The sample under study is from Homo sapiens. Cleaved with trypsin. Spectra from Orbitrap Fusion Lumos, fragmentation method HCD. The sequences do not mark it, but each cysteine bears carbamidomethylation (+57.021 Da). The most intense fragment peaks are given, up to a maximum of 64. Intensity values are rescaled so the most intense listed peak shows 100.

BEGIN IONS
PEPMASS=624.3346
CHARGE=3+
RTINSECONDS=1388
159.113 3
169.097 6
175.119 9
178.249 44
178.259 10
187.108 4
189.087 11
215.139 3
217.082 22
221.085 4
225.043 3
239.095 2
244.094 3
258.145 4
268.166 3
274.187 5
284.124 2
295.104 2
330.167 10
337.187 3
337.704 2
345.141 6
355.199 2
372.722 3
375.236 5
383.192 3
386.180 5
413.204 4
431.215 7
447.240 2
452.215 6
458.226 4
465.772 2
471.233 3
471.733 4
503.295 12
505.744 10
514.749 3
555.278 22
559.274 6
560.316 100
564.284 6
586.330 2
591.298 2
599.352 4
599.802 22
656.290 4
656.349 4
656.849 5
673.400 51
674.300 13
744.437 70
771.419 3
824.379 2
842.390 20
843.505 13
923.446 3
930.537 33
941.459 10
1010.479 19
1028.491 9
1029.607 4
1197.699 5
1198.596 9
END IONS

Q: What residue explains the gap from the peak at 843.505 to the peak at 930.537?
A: The distance between the peaks is 87.032, which fits the residue mass of serine (S), 87.032.

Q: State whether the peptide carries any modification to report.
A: No, there is none to report.

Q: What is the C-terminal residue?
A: R, arginine.

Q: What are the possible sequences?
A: SELTQDPAVSVALGQTVR
Confidence: confident
Alternatives: nothing close

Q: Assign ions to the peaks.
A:
560.316 y5
744.437 y7
673.400 y6
930.537 y9
217.082 b2
842.390 b8
1010.479 b10-H2O
674.300 b6
843.505 y8
503.295 y4
189.087 a2
941.459 b9
330.167 b3
1198.596 b12
1028.491 b10
175.119 y1
431.215 b4
345.141 int(TQD)
559.274 b5
169.097 int(PA)
274.187 y2
375.236 y3
1197.699 y12
599.352 y12^2
656.290 b6-H2O
187.108 int(VS)
258.145 int(AVS)
413.204 b4-H2O
1029.607 y10
458.226 int(LTQD)
771.419 y15^2
372.722 y7^2
268.166 int(PAV)
923.446 b9-H2O
244.094 int(QD)
159.113 int(VS-CO)
215.139 int(LT)
383.192 int(DPAV)
284.124 int(DPA)
824.379 b8-H2O
465.772 y9^2
355.199 int(PAVS)

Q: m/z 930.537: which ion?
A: m/z 930.537, ion y9, the last 9 residues (SVALGQTVR), charge 1+.

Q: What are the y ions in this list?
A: y1, y2, y3, y4, y5, y6, y7, y8, y9, y10, y12 and y15.